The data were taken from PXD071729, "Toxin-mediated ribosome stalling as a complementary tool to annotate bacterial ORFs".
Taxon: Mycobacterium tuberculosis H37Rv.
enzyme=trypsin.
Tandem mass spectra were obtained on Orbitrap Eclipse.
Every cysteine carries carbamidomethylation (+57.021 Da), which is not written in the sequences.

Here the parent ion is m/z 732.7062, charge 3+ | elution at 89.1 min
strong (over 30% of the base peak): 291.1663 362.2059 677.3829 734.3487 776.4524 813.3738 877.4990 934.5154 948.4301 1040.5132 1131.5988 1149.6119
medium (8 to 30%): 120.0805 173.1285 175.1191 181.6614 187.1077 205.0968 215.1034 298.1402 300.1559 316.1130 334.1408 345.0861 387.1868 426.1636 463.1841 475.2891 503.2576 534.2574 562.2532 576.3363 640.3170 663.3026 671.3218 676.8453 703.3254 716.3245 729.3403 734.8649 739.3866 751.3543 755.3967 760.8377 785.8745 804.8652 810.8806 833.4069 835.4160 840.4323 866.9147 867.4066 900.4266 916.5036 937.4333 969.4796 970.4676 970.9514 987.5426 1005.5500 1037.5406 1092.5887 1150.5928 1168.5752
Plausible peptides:
#1 FGEEVTAVDVGSAGTVTTLASGK, 99%
Molecular formula: C94H154N24O36
Theoretical neutral mass: 2195.0958 Da
Error: +0.5 ppm
Share of listed intensity explained: 51%
Bonds covered: 18 of 22
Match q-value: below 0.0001
Protein: Probable soluble pyridine nucleotide transhydrogenase (sthA, P9WHH5)
Position in protein: 235-257
Taxon: Mycobacterium tuberculosis
Peak annotations: F immonium (120.0805); y2-NH3 (187.1077); b2 (205.0968); int(VD) (215.1034); y3 (291.1663); int(GEE) (316.1130); b3 (334.1408); y4 (362.2059); int(TAVD) (387.1868); b4 (463.1841); y5 (475.2891); a5 (534.2574); b5 (562.2532); y6 (576.3363); b6 (663.3026); y7 (677.3829); b7-H2O (716.3245); y8 (776.4524); b8 (833.4069); y9 (877.4990); y10-H2O (916.5036); y10 (934.5154); b9 (948.4301); y11-H2O (987.5426); y11 (1005.5500); y12 (1092.5887); y13-H2O (1131.5988); y13 (1149.6119)